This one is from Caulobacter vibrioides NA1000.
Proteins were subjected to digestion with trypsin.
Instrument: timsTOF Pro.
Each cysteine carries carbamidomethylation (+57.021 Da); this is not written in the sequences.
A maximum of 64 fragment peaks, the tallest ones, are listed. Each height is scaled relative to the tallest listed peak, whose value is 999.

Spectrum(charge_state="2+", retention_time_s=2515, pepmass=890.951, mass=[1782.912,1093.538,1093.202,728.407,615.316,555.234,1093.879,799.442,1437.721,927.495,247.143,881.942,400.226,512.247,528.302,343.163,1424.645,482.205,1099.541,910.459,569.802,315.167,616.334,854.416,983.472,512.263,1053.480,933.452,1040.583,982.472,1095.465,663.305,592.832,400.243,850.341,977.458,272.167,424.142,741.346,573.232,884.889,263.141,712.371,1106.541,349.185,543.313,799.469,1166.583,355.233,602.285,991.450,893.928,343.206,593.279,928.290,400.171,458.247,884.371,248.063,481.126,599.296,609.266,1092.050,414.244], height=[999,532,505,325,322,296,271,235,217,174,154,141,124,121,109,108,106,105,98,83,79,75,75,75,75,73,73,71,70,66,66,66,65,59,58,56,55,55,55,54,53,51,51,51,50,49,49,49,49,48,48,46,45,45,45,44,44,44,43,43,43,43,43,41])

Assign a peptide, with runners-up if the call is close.
IGGDPDWLQAISQGAPR
Match probability: 0.99

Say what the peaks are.
y7 728.407; y6 615.316; b6 555.234; y8 799.442; y9 927.495; parent-H2O^2 881.942; y4 400.226; int(PDWL) 512.247; b4 343.163; y9-NH3 910.459; a4 315.167; b8 854.416; b9 isotope 983.472; b10 1053.480; y10 1040.583; b9 982.472; y2 272.167; b11 1166.583; y3 343.206

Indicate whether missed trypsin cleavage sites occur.
No missed cleavages.

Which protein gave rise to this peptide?
DUF2059 domain-containing protein (CCNA_02944, A0A0H3CB21), residues 198 to 214.